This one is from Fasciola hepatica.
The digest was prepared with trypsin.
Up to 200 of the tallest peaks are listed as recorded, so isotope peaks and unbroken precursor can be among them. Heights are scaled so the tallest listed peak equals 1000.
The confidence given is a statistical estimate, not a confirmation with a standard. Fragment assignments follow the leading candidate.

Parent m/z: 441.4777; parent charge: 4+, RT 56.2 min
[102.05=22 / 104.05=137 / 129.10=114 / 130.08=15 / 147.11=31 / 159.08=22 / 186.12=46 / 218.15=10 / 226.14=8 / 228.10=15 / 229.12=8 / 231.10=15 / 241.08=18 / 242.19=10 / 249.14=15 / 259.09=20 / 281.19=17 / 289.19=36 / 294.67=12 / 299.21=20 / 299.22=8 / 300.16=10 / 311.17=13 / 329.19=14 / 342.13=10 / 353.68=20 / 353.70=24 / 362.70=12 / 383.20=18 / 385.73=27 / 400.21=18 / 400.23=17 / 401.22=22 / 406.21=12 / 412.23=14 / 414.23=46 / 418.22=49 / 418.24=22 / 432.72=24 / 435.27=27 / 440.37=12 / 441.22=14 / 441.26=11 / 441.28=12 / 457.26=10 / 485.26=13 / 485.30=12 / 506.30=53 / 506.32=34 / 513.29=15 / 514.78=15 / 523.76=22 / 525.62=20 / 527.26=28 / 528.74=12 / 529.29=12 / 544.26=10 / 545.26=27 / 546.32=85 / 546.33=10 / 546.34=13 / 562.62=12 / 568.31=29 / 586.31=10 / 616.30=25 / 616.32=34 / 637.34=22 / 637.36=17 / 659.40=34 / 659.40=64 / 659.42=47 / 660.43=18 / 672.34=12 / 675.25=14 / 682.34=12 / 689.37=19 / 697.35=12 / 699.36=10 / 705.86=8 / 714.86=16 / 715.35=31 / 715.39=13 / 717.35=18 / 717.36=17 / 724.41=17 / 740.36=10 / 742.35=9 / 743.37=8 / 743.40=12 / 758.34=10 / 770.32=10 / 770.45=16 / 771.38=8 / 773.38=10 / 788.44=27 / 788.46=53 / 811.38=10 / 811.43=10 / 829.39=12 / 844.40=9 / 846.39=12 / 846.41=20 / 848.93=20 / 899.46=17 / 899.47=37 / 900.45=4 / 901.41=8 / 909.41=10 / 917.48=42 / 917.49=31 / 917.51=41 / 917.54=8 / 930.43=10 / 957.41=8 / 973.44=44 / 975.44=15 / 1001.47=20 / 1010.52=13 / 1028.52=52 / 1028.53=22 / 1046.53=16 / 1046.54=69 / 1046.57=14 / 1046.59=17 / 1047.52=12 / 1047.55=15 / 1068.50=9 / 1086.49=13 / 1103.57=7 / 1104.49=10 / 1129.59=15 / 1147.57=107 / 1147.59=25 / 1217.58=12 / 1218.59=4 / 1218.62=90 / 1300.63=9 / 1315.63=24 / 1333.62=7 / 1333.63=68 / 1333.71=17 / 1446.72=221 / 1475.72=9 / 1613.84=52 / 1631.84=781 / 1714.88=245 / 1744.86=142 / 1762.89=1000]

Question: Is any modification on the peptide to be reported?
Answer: No modification to report.

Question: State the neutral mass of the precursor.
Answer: Multiplying (m/z − 1.00728) by 4 gives a neutral mass of 1761.882 Da.

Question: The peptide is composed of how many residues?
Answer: The peptide has 16 residues.

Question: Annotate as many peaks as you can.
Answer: 147.11 -> y1 +K, 218.15 -> y2 +A, 289.19 -> y3 +A, 418.22 -> y4 +E, 546.32 -> y5 +K, 659.40 -> y6 +I, 788.44 -> y7 +E, 917.49 -> y8 +E, 1046.53 -> y9 +E, 1147.59 -> y10 +T, 383.20 -> y10³⁺, 1218.62 -> y11 +A, 1333.63 -> y12 +D, 1446.72 -> y13 +L, 525.62 -> y14³⁺ +K, 1631.84 -> y15 +G, 545.26 -> b5, 616.32 -> b6 +A, 717.36 -> b7 +T, 846.41 -> b8 +E, 975.44 -> b9 +E, 1104.49 -> b10 +E, 1217.58 -> b11 +I, 773.38 -> b14²⁺ +KEA, 129.10 -> y1-H2O, 400.23 -> y4-H2O, 529.29 -> y5-NH3, 770.45 -> y7-H2O, 385.73 -> y7-H2O²⁺, 899.47 -> y8-H2O, 900.45 -> y8-NH3, 1028.53 -> y9-H2O, 514.78 -> y9-H2O²⁺, 1129.59 -> y10-H2O, 1315.63 -> y12-H2O, 714.86 -> y13-H2O²⁺, 715.35 -> y13-NH3²⁺, 1613.84 -> y15-H2O, 412.23 -> b4-H2O, 527.26 -> b5-H2O, 699.36 -> b7-H2O, 1086.49 -> b10-H2O, 1762.89 -> precursor, 186.12 -> int GK, 229.12 -> int LD, 242.19 -> int KL, 259.09 -> int EE, 299.21 -> int GKL, 300.16 -> int LDA, 102.05 -> imm(E), 104.05 -> imm(M)

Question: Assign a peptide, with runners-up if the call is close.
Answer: MGKLDATEEEIKEAAK (prob. 99%)

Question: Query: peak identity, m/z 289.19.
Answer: Ion y3 is the peak at m/z 289.19: the last 3 residues (AAK), charge 1+.

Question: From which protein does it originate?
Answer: Multidrug resistance protein 2 (D915_007347, A0A4E0RJS6), residues 455 to 470.

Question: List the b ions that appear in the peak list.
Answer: b5, b6, b7, b8, b9, b10, b11 and b14.